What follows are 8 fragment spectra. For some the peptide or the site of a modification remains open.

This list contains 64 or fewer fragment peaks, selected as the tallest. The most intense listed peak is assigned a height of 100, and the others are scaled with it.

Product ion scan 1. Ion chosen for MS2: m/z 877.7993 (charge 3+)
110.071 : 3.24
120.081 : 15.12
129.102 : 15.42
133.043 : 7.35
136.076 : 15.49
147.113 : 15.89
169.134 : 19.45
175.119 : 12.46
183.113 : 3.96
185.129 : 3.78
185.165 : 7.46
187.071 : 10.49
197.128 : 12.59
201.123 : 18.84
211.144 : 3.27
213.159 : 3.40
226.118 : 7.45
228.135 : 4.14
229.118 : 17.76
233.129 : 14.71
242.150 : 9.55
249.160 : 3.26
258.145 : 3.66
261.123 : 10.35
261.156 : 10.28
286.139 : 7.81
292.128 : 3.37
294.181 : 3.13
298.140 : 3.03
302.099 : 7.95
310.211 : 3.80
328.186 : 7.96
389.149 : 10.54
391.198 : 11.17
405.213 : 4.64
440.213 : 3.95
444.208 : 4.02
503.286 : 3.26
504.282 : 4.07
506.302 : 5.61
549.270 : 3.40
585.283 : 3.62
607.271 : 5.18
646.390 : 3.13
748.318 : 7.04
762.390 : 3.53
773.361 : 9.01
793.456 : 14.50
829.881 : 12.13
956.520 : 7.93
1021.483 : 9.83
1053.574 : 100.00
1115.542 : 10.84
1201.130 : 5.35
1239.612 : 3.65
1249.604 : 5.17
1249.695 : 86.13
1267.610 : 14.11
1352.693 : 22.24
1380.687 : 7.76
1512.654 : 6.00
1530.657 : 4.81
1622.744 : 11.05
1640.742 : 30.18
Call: VEC[+57.0215]VERPPVNSLPVPYFSGLLTR isolated at M+2
Estimated probability: 90%
Molecular formula: C119H189N31O34S | Bond coverage: 10 of 22
Fragment matches:
| m/z | ion |
|---|---|
| 175.119 | y1 |
| 646.390 | y6 |
| 793.456 | y7 |
| 956.520 | y8 |
| 1053.574 | y9 |
| 1249.695 | y11 |
| 1201.130 | y21^2+ |
| 229.118 | b2 |
| 389.149 | b3 |
| 773.361 | b6 |
| 1267.610 | b11 |
| 1380.687 | b12 |
| 1249.604 | b11-H2O |
| 201.123 | a2 |
| 1239.612 | a11 |
| 1352.693 | a12 |
| 169.134 | internal PV-CO |
| 197.128 | internal PV |
| 211.144 | internal LP |
| 233.129 | internal PY-CO |
| 258.145 | internal SGL |
| 261.123 | internal PY |
| 292.128 | internal FSG |
| 294.181 | internal PPV |
| 310.211 | internal LPV |
| 405.213 | internal FSGL |
| 120.081 | imm. F |
| 133.043 | imm. C(cam) |
| 136.076 | imm. Y |

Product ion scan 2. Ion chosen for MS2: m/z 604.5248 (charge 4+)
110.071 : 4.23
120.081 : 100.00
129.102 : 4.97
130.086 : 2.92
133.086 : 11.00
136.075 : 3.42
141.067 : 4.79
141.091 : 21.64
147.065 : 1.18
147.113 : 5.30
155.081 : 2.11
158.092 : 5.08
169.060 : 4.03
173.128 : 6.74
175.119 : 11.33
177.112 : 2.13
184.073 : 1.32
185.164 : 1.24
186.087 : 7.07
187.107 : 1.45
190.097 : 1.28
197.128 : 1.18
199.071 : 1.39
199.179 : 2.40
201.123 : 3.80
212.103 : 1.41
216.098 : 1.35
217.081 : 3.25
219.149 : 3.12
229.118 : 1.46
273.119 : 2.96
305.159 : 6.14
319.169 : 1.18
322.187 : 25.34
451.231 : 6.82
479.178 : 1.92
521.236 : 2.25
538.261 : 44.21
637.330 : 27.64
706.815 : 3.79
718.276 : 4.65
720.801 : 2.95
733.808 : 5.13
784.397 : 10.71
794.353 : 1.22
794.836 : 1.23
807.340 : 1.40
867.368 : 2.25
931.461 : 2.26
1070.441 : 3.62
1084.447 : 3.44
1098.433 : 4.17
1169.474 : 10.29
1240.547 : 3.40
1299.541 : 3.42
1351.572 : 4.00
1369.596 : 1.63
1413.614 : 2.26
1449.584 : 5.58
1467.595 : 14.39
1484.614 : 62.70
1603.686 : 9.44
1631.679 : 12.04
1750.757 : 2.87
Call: ANSQGSDTSVLAVTDFFVSEFR, carrying a calcium ion in place of two protons (+37.947 Da) at an undetermined site
Estimated probability: 90%
Fragment matches:
| m/z | ion |
|---|---|
| 175.119 | y1 |
| 322.187 | y2 |
| 451.231 | y3 |
| 538.261 | y4 |
| 637.330 | y5 |
| 319.169 | y5^2+ |
| 784.397 | y6 |
| 931.461 | y7 |
| 186.087 | b2 |
| 273.119 | b3 |
| 1098.433 | b11 |
| 1169.474 | b12 |
| 1369.596 | b14 |
| 1484.614 | b15 |
| 1631.679 | b16 |
| 305.159 | y2-NH3 |
| 521.236 | y4-NH3 |
| 169.060 | b2-NH3 |
| 1351.572 | b14-H2O |
| 1467.595 | b15-NH3 |
| 158.092 | a2 |
| 1070.441 | a11 |
| 1603.686 | a16 |
| 173.128 | internal VT-CO |
| 187.107 | internal SV |
| 199.071 | internal TD-H2O |
| 201.123 | internal VT |
| 216.098 | internal SQ |
| 217.081 | internal TD |
| 120.081 | imm. F |

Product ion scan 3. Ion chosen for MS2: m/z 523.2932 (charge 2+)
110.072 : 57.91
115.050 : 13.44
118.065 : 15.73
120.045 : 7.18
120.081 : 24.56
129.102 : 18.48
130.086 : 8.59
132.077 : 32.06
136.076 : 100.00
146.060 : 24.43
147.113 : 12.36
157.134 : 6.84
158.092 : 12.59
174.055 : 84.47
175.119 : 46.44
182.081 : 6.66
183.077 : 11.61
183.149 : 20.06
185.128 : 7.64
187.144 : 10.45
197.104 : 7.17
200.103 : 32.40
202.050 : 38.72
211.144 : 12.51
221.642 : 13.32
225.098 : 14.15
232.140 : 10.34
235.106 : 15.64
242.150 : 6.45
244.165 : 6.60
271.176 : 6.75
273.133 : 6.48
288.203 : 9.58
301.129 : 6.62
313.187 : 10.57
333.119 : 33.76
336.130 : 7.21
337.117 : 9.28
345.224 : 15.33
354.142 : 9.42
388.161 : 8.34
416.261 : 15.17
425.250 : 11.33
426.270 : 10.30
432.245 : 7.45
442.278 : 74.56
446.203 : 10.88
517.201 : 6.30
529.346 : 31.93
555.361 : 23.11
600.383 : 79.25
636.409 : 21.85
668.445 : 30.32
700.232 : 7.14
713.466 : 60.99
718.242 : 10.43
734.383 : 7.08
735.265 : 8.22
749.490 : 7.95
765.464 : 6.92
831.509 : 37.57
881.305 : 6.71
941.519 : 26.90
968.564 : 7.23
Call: NW[+31.9898]LALQLR
Estimated probability: 90%
Molecular formula: C47H76N14O13 | Precursor error: +0.2 ppm | Bond coverage: 6 of 7
Fragment matches:
| m/z | ion |
|---|---|
| 175.119 | y1 |
| 288.203 | y2 |
| 416.261 | y3 |
| 529.346 | y4 |
| 600.383 | y5 |
| 713.466 | y6 |
| 333.119 | b2 |
| 446.203 | b3 |
| 158.092 | y1-NH3 |
| 271.176 | y2-NH3 |
| 313.187 | internal ALQ |
| 426.270 | internal LALQ |

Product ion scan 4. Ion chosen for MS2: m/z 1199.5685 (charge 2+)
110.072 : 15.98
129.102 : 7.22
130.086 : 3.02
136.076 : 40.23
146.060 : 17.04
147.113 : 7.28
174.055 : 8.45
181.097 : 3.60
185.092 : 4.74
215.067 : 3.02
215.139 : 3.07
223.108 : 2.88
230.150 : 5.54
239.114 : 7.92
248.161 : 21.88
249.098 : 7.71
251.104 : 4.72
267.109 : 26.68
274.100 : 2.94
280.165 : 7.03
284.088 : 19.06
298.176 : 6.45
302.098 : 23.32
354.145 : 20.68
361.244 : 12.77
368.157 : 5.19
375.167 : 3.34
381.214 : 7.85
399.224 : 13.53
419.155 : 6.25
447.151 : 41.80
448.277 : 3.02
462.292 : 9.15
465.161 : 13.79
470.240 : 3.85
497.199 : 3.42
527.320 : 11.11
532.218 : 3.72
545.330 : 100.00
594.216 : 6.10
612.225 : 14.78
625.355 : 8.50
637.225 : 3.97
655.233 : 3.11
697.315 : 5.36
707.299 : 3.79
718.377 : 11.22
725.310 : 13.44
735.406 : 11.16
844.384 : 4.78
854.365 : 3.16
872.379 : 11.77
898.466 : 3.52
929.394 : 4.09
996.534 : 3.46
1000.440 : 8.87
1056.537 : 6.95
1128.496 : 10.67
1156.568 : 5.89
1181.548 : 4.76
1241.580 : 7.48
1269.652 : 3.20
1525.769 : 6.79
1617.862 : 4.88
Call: HETEDLFGAQIC[+57.0215]GTNVYTITK isolated at M+1
Estimated probability: 90%
Molecular formula: C104H161N27O36S | Bond coverage: 16 of 20
Fragment matches:
| m/z | ion |
|---|---|
| 147.113 | y1 |
| 248.161 | y2 |
| 361.244 | y3 |
| 462.292 | y4 |
| 625.355 | y5 |
| 996.534 | y9 |
| 1156.568 | y10 |
| 1269.652 | y11 |
| 1525.769 | y14 |
| 267.109 | b2 |
| 368.157 | b3 |
| 497.199 | b4 |
| 612.225 | b5 |
| 725.310 | b6 |
| 872.379 | b7 |
| 929.394 | b8 |
| 1000.440 | b9 |
| 1128.496 | b10 |
| 1241.580 | b11 |
| 129.102 | y1-H2O |
| 130.086 | y1-NH3 |
| 230.150 | y2-H2O |
| 249.098 | b2-H2O |
| 594.216 | b5-H2O |
| 707.299 | b6-H2O |
| 854.365 | b7-H2O |
| 239.114 | a2 |
| 697.315 | a6 |
| 844.384 | a7 |
| 215.139 | internal TI |
| 110.072 | imm. H |
| 136.076 | imm. Y |

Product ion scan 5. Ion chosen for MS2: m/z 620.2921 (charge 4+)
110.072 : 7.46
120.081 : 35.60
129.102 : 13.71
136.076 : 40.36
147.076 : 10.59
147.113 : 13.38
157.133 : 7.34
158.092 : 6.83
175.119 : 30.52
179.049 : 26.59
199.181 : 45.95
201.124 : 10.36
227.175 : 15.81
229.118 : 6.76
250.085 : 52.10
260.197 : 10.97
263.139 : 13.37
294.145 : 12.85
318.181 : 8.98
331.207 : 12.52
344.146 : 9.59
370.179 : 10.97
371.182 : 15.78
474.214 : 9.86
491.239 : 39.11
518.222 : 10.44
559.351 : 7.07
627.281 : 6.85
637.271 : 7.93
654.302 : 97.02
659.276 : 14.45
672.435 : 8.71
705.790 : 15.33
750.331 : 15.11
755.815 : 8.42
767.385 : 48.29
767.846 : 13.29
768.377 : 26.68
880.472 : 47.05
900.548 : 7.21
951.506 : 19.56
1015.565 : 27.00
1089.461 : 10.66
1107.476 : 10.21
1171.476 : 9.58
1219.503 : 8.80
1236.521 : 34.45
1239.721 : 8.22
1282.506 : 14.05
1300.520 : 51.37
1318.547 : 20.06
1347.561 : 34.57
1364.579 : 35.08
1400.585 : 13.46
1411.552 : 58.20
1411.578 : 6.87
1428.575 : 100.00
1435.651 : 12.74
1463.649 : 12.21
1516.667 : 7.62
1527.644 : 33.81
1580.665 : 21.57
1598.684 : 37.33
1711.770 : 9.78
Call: QGQYVPM[+15.9949]AIEEQVAIIYC[+57.0215]GVR plus a calcium ion in place of two protons (+37.947 Da), site not determined
Estimated probability: 90%
Fragment matches:
| m/z | ion |
|---|---|
| 175.119 | y1 |
| 331.207 | y3 |
| 491.239 | y4 |
| 654.302 | y5 |
| 767.385 | y6 |
| 880.472 | y7 |
| 951.506 | y8 |
| 1171.476 | b10 |
| 1300.520 | b11 |
| 1428.575 | b12 |
| 1527.644 | b13 |
| 1598.684 | b14 |
| 1711.770 | b15 |
| 474.214 | y4-NH3 |
| 637.271 | y5-NH3 |
| 1107.476 | b10-CH4SO |
| 1236.521 | b11-CH4SO |
| 1282.506 | b11-H2O |
| 1364.579 | b12-CH4SO |
| 1411.552 | b12-NH3 |
| 1463.649 | b13-CH4SO |
| 1580.665 | b14-H2O |
| 158.092 | a2 |
| 1400.585 | a12 |
| 199.181 | internal II-CO |
| 227.175 | internal II |
| 263.139 | internal YV |
| 136.076 | imm. Y |

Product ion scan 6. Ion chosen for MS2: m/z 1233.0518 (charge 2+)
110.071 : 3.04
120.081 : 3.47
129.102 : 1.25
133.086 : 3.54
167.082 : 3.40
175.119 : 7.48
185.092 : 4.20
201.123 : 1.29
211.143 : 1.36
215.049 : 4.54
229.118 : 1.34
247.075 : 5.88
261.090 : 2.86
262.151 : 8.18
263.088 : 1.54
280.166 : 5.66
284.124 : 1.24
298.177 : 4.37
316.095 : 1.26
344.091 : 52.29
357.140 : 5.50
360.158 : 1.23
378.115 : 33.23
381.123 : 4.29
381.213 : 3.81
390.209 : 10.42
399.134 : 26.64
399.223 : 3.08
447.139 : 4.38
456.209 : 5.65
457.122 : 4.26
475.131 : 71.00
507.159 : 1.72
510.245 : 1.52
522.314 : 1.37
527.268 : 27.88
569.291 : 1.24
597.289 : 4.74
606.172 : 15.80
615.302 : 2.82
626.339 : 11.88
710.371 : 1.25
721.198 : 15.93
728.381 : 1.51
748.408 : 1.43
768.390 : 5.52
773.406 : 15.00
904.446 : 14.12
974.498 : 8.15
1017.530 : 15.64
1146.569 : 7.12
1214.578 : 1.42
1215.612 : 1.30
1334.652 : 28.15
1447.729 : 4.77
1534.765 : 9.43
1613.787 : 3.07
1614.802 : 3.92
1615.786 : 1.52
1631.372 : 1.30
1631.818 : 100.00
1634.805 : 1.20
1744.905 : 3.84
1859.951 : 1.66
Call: C[+39.9949]AEMMDLPSLTSELMFVHQSR
Estimated probability: 75%
Close rivals: none of these (confidence 25%)
Fragment matches:
| m/z | ion |
|---|---|
| 175.119 | y1 |
| 262.151 | y2 |
| 390.209 | y3 |
| 527.268 | y4 |
| 626.339 | y5 |
| 773.406 | y6 |
| 904.446 | y7 |
| 1017.530 | y8 |
| 1146.569 | y9 |
| 1334.652 | y11 |
| 1447.729 | y12 |
| 1534.765 | y13 |
| 1631.818 | y14 |
| 1744.905 | y15 |
| 215.049 | b2 |
| 344.091 | b3 |
| 475.131 | b4 |
| 606.172 | b5 |
| 721.198 | b6 |
| 510.245 | y4-NH3 |
| 1614.802 | y14-NH3 |
| 457.122 | b4-H2O |
| 316.095 | a3 |
| 447.139 | a4 |
| 167.082 | internal PS-H2O |
| 185.092 | internal PS |
| 201.123 | internal SL |
| 211.143 | internal LP |
| 229.118 | internal DL |
| 247.075 | internal MD |
| 261.090 | internal EM |
| 263.088 | internal MM |
| 280.166 | internal LPS-H2O |
| 298.177 | internal LPS |
| 360.158 | internal MDL |
| 378.115 | internal MMD |
| 399.223 | internal PSLT |
| 507.159 | internal EMMD |
| 615.302 | internal PSLTSE |
| 110.071 | imm. H |
| 120.081 | imm. F |

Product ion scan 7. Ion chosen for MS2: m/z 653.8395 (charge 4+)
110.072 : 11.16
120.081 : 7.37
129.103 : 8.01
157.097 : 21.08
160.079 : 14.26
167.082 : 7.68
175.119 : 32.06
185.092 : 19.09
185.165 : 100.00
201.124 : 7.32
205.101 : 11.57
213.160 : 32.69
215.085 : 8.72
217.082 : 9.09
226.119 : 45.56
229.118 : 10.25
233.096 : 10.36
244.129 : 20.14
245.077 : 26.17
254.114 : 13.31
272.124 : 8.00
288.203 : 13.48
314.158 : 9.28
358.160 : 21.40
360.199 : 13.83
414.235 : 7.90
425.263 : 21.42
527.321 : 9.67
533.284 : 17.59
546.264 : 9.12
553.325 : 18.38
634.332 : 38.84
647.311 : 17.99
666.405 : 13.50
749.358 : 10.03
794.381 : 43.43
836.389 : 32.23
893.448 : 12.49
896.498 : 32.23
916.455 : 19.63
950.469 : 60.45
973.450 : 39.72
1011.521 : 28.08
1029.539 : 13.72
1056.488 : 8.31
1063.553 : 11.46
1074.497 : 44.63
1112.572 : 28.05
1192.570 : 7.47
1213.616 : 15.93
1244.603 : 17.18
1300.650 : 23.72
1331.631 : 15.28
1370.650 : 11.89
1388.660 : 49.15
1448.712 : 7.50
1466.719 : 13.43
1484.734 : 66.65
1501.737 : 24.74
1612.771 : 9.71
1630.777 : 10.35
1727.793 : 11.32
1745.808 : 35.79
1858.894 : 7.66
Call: MTVGNKN[+0.9840]GLLVPSSTTDTELQHIR
Estimated probability: 45%
Close rivals: MTVGNKN[+0.9840]GLIVPSSTTDTELQHIR (confidence 45%); MTVGN[+0.9840]KNGLLVPSSTTDTELQHIR (confidence 5%)
Fragment matches (top candidate):
| m/z | ion |
|---|---|
| 175.119 | y1 |
| 288.203 | y2 |
| 425.263 | y3 |
| 553.325 | y4 |
| 666.405 | y5 |
| 896.498 | y7 |
| 1011.521 | y8 |
| 1112.572 | y9 |
| 1213.616 | y10 |
| 1300.650 | y11 |
| 1484.734 | y13 |
| 233.096 | b2 |
| 916.455 | b9 |
| 1029.539 | b10 |
| 1370.650 | y12-NH3 |
| 1466.719 | y13-H2O |
| 215.085 | b2-H2O |
| 205.101 | a2 |
| 254.114 | internal PSS-H2O |
| 272.124 | internal PSS |
| 414.235 | internal KN[+0.9840]GL |
| 110.072 | imm. H |

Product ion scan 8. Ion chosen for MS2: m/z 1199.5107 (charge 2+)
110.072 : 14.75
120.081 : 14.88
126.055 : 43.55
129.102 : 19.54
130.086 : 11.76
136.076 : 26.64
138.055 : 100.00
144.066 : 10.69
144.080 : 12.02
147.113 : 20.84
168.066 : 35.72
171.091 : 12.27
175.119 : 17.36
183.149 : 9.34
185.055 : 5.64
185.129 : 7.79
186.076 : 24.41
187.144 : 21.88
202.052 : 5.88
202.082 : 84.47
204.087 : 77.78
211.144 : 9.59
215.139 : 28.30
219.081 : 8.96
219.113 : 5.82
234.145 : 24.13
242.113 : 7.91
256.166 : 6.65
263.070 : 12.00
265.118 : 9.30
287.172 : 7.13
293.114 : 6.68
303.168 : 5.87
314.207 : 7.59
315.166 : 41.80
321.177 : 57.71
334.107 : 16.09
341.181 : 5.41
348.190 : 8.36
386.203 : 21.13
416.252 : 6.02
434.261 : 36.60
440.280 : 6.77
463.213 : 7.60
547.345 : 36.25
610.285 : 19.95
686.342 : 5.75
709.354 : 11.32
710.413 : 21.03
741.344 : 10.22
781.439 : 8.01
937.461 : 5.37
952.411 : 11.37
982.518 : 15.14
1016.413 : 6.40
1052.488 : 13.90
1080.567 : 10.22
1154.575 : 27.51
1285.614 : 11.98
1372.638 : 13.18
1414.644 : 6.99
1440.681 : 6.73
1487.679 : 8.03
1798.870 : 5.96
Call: SNIAM[+15.9949]DFDDSMGDSNAYLLSSK isolated at M+1
Estimated probability: 99%
Molecular formula: C99H153N25O40S2 | Bond coverage: 15 of 21
Fragment matches:
| m/z | ion |
|---|---|
| 147.113 | y1 |
| 234.145 | y2 |
| 321.177 | y3 |
| 434.261 | y4 |
| 547.345 | y5 |
| 710.413 | y6 |
| 781.439 | y7 |
| 982.518 | y9 |
| 1154.575 | y11 |
| 1285.614 | y12 |
| 1372.638 | y13 |
| 1487.679 | y14 |
| 202.082 | b2 |
| 315.166 | b3 |
| 386.203 | b4 |
| 129.102 | y1-H2O |
| 130.086 | y1-NH3 |
| 303.168 | y3-H2O |
| 416.252 | y4-H2O |
| 185.055 | b2-NH3 |
| 287.172 | a3 |
| 185.129 | internal IA |
| 219.081 | internal AM[+15.9949] |
| 263.070 | internal M[+15.9949]D |
| 314.207 | internal LLS |
| 334.107 | internal AM[+15.9949]D |
| 348.190 | internal AYL |
| 120.081 | imm. F |
| 136.076 | imm. Y |

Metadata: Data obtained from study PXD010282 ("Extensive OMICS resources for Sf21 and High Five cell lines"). Organisms in this study: Spodoptera frugiperda and Trichoplusia ni. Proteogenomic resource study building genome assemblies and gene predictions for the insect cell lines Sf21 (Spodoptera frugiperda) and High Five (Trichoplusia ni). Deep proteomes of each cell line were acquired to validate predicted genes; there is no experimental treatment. Digested with trypsin. Fragment peaks have been charge-reduced to 1+ wherever their charge could be determined.